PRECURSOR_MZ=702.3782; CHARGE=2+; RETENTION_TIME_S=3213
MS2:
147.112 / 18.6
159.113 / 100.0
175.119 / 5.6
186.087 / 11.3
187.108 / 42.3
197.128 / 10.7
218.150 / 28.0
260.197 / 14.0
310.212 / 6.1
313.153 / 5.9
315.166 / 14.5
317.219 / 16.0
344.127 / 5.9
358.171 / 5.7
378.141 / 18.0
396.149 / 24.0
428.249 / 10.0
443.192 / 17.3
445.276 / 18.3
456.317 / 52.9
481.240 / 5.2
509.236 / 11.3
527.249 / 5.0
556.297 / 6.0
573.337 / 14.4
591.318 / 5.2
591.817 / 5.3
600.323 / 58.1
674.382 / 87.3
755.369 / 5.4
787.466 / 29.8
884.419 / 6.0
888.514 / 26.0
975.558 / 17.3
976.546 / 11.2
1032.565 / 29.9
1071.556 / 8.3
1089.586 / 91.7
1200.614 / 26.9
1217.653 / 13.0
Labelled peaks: {"y1": 147.112, "y2": 218.150, "y3": 317.219, "y4": 445.276, "y5": 573.337, "y6": 674.382, "y7": 787.466, "y8": 888.514, "y10": 1032.565, "y11": 1089.586, "y12": 1217.653, "b2": 187.108, "b3": 315.166, "y4-17": 428.249, "y12-17": 1200.614, "y12-18(2+)": 600.323, "a2": 159.113, "int. QG": 186.087, "int. TQQ": 358.171}
ID: SVQGGSTITQQVAK (confidence 99%)
Formula: C58H102N18O22 | Theoretical neutral mass: 1402.7416 Da | Mass error: +0.2 ppm | Intensity explained: 72% | Precursor neutral mass: 1402.742 Da

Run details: Conditions of this sample: organism: Bdellovibrio bacteriovorus; material: cells; extract: whole cell extract; method: Q Exactive, HCD, 120 min gradient. The peptides come from proteins digested with trypsin. Dissociation method: HCD.